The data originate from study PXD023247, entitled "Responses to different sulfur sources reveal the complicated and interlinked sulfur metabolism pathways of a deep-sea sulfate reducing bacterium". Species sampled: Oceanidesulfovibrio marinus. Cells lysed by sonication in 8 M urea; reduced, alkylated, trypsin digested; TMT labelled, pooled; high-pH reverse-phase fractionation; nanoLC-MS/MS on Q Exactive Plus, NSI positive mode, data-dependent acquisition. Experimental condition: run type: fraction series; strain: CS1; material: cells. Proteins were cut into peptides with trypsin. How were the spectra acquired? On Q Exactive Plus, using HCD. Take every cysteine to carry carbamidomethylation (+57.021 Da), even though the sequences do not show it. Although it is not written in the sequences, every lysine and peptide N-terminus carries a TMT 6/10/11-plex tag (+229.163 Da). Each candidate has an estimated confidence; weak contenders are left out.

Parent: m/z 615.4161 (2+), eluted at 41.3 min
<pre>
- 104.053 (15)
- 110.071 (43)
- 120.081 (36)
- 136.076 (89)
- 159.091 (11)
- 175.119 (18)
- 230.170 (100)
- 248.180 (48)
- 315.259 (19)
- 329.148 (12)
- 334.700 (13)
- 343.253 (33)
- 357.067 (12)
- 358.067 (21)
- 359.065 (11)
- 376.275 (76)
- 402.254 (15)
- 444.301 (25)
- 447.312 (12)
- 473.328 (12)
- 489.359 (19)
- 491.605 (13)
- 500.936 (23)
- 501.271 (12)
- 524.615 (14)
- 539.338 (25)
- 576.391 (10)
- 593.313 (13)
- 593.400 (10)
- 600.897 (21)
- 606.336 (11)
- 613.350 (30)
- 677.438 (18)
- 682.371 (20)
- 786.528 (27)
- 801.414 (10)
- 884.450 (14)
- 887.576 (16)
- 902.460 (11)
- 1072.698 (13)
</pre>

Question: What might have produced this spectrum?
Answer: ITPSILK
Probability: 0.90

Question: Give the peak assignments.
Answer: intact tag 230.170; a1 315.259; b1 343.253; y1 376.275; b2 444.301; y2 489.359; y5 786.528; y6 887.576

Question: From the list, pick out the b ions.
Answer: b1 and b2.

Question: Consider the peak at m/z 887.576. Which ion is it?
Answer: m/z: 887.576 | Ion: y6 | Description: the last 6 residues (TPSILK), charge 1+

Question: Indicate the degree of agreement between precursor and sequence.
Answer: The deviation from the calculated m/z of 615.4153 is +1.3 ppm.

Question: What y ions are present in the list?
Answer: y1, y2, y5 and y6.